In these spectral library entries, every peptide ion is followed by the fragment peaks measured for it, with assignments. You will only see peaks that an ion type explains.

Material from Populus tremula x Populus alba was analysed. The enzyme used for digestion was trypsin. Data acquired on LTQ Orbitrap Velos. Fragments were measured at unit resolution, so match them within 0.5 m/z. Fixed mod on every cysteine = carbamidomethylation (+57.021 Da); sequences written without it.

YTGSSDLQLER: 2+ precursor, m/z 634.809
<pre>
237.1:178 a2
247.1:70 b2-H2O
265.1:187 b2
304.1:173 y2 or b3-H2O
391.1:50 b4-H2O
409.2:52 b4
417.3:231 y3
418.3:76 y3 M+1
545.3:223 y4
553.3:219 y10^2
658.5:250 y5
659.5:58 y5 M+1
706.4:65 b7-H2O
756.5:211 y6-NH3
757.5:113 y6-NH3 M+1
773.4:244 y6
774.5:76 y6 M+1
860.5:247 y7
947.6:195 y8
948.6:81 y8 M+1
986.6:99 y9-H2O
1004.6:999 y9
1005.6:326 y9 M+1
1094.7:59 b10
1095.6:46 b10 M+1
1105.6:119 y10
</pre>
Confidence: secure

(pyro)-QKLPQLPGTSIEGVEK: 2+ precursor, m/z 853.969
<pre>
335.2:27 b3-H2O
353.2:34 b3
578.4:80 b5
579.4:26 b5 M+1
656.4:36 y6-H2O
663.5:104 a6
678.1:380 y13^2
691.4:348 b6
692.5:127 b6 M+1
734.6:94 y14^2
788.6:29 b7
845.1:50 prec-H2O^2
919.6:49 y9
920.7:18 y9 M+1
946.6:15 b9
998.7:31 y10-H2O
1016.6:999 y10
1017.6:586 y10 M+1
1111.7:11 y11-H2O
1129.7:129 y11
1130.7:84 y11 M+1
1275.9:32 b12
1276.9:12 b12 M+1
1354.8:84 y13
1355.9:77 y13 M+1
1432.0:25 b14
1433.0:16 b14 M+1
1560.9:18 b15
</pre>
Confidence: secure

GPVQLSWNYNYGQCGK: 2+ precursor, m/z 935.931
<pre>
364.2:129 y3
492.3:116 y4
549.3:365 y5
550.3:125 y5 M+1
582.3:174 b6
712.5:469 y6
713.5:132 y6 M+1
750.5:220 b7-H2O
809.5:376 y13^2
826.5:702 y7
827.4:178 y7 M+1
882.4:177 b8
989.6:399 y8
990.5:272 y8 M+1
1028.7:194 b9-NH3
1103.5:758 y9
1104.5:466 y9 M+1
1159.7:160 b10
1272.6:162 y10-NH3
1289.6:729 y10
1290.7:628 y10 M+1
1305.9:144 b11-NH3
1322.8:198 b11
1376.6:999 y11
1489.8:284 y12
1507.8:126 b13
1667.8:165 b14
</pre>
Confidence: secure

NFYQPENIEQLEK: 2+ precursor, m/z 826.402
<pre>
397.2:27 a3
407.1:44 b3-H2O
425.1:203 b3
426.1:36 b3 M+1
517.3:31 y4
553.1:62 b4
614.4:48 y10^2
646.3:112 y5
695.8:102 y11^2
873.6:35 y7
985.5:21 y8-NH3
1002.6:23 y8
1006.5:27 b8
1082.6:31 y9-NH3
1099.6:999 y9
1100.7:435 y9 M+1
1227.8:142 y10
1228.9:84 y10 M+1
1390.8:95 y11
1391.9:34 y11 M+1
1505.8:41 b12
</pre>
Confidence: secure

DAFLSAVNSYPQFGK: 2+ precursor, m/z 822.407
<pre>
334.1:49 b3
351.2:94 y3
419.2:32 a4
447.2:72 b4
516.3:45 b5-H2O
534.3:59 b5
576.3:999 y5
587.4:157 b6-H2O
605.2:105 b6
686.4:123 b7-H2O
704.3:237 b7
705.4:76 b7 M+1
729.7:85 y13^2
739.4:348 y6
740.5:117 y6 M+1
887.5:55 b9-H2O
888.5:111 b9-NH3
905.5:135 b9
923.5:145 y8-NH3
924.6:72 y8-NH3 M+1
940.5:632 y8
941.5:281 y8 M+1
1022.5:81 y9-NH3
1039.5:324 y9
1040.7:185 y9 M+1
1050.5:319 b10-H2O
1051.6:241 b10-H2O M+1
1068.6:193 b10
1069.6:116 b10 M+1
1110.6:156 y10
1111.6:105 y10 M+1
1180.7:60 y11-NH3
1181.7:42 y11-NH3 M+1
1197.7:340 y11
1198.6:141 y11 M+1
1310.8:35 y12
1423.8:77 b13-NH3
1440.8:95 b13
</pre>
Confidence: secure

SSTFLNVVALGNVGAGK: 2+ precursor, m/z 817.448
<pre>
332.3:118 y4
431.4:100 y5
545.3:135 y6
602.3:999 y7
603.3:253 y7 M+1
715.5:485 y8
732.4:189 b7-NH3
749.4:233 b7
786.4:783 y9
808.0:488 prec-H2O^2
885.6:688 y10
886.6:200 y10 M+1
901.5:141 b9-H2O
919.6:110 b9
984.6:175 y11
1014.7:247 b10-H2O
1032.7:309 b10
1033.7:111 b10 M+1
1098.8:243 y12
1203.7:173 b12
1211.8:139 y13
1413.9:87 b15-NH3
1430.8:131 b15
</pre>
Confidence: secure